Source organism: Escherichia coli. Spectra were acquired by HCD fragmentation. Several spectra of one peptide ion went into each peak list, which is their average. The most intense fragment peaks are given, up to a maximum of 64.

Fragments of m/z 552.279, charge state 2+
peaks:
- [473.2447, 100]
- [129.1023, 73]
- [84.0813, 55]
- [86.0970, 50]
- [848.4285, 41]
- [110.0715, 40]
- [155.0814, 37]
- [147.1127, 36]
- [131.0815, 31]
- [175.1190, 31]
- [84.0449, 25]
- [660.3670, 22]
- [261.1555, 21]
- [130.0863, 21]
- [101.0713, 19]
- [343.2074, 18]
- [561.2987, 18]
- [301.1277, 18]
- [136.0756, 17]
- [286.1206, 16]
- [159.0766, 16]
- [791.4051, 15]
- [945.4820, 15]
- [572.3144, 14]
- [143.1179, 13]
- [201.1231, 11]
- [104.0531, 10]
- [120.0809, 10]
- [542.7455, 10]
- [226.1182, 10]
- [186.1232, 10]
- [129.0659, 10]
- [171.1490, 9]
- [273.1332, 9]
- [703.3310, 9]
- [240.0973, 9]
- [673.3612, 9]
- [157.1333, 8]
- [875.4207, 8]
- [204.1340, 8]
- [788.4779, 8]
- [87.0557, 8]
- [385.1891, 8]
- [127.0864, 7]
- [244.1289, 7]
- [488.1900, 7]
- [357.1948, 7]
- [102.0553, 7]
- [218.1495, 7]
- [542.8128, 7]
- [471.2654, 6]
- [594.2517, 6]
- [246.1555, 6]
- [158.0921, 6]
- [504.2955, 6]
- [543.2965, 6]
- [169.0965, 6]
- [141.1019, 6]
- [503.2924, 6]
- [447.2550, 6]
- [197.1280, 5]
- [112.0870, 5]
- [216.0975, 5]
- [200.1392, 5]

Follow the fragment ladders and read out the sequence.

The precursor ion at m/z 552.279 carries charge 2+, so its neutral mass is 1102.543 Da.

The y ladder begins at 19.018 (water plus a proton) and is read from the C-terminus:
y1 147.1127: +128.0949 = K
y2 261.1555: +114.0428 = N
y4 447.2550: +186.0995 = tentatively S + V, order unknown
y5 561.2987: +114.0437 = N
y6 660.3670: +99.0683 = V
y7 791.4051: +131.0381 = M
y8 848.4285: +57.0234 = G
y9 945.4820: +97.0535 = P
From the end of the y ladder to the whole peptide (MH+): 158.07 = tentatively A + S, or G + T, order unknown

These singly charged ions give only part of the sequence: [158.07 Da]PGMVN[186.0995 Da]NK.

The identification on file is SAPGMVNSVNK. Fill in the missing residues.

The gap of 158.07 is SA, calculated 158.069.
The gap of 186.0995 is SV, calculated 186.100.
Calculated mass 1102.544 Da; observed 1102.543 Da.

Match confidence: 99%
Ions assigned: imm K-NH3 (84.0813), imm N (87.0557), imm M (104.0531), y1-H2O (129.1023), y1-NH3 (130.0863), a2 (131.0815), y1 (147.1127), b2 (159.0766), internal APG (226.1182), y2-NH3 (244.1289), y2 (261.1555), internal PGM (286.1206), internal PGMV (385.1891), y4 (447.2550), y9^2+ (473.2447), y5 (561.2987), y6 (660.3670), y7 (791.4051), y8 (848.4285), y9 (945.4820)